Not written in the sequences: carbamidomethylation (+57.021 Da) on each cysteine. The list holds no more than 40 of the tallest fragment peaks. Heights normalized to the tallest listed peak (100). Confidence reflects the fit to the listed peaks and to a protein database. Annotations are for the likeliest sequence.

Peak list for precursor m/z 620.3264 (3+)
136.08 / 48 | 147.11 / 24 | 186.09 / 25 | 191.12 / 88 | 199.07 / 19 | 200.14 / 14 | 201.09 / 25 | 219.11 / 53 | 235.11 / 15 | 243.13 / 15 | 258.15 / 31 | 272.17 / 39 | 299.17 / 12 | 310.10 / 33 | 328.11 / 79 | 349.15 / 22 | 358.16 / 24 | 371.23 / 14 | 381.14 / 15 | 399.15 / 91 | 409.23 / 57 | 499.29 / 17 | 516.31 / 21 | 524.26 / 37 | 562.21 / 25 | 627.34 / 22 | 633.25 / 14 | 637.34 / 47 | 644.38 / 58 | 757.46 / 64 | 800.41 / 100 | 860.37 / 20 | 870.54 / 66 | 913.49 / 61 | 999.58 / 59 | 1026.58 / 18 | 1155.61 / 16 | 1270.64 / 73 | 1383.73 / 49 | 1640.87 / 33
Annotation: {"imm. Y": 136.08, "a(2)": 191.12, "b(2)": 219.11, "int. EL": 243.13, "int. SGI": 258.15, "y(2)": 272.17, "int. IDE": 358.16, "int. SGII": 371.23, "y(3)": 409.23, "y(4)": 524.26, "y(5)": 637.34, "y(6)": 800.41, "y(7)": 913.49, "y(8)": 1026.58, "y(9)": 1155.61, "y(10)": 1270.64, "y(11)": 1383.73, "y(14)": 1640.87}
Rank 1: FASGIIDELLYLDHPR
How sure: 0.99
Alternatives: n/a
Modifications: none; Formula: C86H131N21O25; Mass error: -2.8 ppm; Residues whose order the peaks leave open: F1-A2, S3-I5, P15-R16

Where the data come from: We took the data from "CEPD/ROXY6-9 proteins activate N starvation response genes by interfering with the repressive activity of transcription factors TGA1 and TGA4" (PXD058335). Species of origin: Arabidopsis thaliana. Sample details: strain: Col-0; material: root; treatment: biotin 150 µM, 1 h; extract: streptavidin pull-down of biotinylated proteins. Enzyme: trypsin. The instrument in this experiment was Q Exactive HF. Where isotope peaks gave a fragment's charge, it was converted to its singly charged m/z.